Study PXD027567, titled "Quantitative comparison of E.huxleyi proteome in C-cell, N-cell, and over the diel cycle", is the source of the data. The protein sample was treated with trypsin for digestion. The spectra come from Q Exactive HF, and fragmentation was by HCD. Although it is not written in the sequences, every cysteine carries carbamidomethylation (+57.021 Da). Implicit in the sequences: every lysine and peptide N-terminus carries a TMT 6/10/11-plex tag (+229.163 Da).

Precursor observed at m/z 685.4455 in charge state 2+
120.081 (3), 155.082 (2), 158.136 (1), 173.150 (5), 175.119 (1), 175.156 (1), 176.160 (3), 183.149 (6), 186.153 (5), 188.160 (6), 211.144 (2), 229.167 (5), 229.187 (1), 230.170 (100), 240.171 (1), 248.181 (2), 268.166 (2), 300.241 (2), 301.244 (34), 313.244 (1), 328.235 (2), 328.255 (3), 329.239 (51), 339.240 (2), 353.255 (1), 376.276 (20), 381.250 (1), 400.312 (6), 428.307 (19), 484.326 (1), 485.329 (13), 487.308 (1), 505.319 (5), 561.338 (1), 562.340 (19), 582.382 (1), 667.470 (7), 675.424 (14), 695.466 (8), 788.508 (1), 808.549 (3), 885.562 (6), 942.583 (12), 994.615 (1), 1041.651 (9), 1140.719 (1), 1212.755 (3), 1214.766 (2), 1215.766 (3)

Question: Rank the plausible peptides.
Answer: VVGPILGEK
Chance of being right: 99%

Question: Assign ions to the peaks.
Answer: 376.28: y(1) | 505.32: y(2) | 562.34: y(3) | 675.42: y(4) | 788.51: y(5) | 885.56: y(6) | 942.58: y(7) | 1041.65: y(8) | 329.24: b(1) | 428.31: b(2) | 485.33: b(3) | 582.38: b(4) | 695.47: b(5) | 808.55: b(6) | 994.62: b(8) | 487.31: y(2)-H2O | 301.24: a(1) | 400.31: a(2) | 667.47: a(5) | 155.08: internal GP | 183.15: internal PI-CO | 211.14: internal PI | 268.17: internal GPI | 381.25: internal GPIL | 230.17: intact tag

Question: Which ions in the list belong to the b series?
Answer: b1, b2, b3, b4, b5, b6 and b8.

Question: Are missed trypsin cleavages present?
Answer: There are none.

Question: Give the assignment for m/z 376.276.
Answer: The ion at m/z 376.276 is y(1), corresponding to the last residue (K), charge 1+.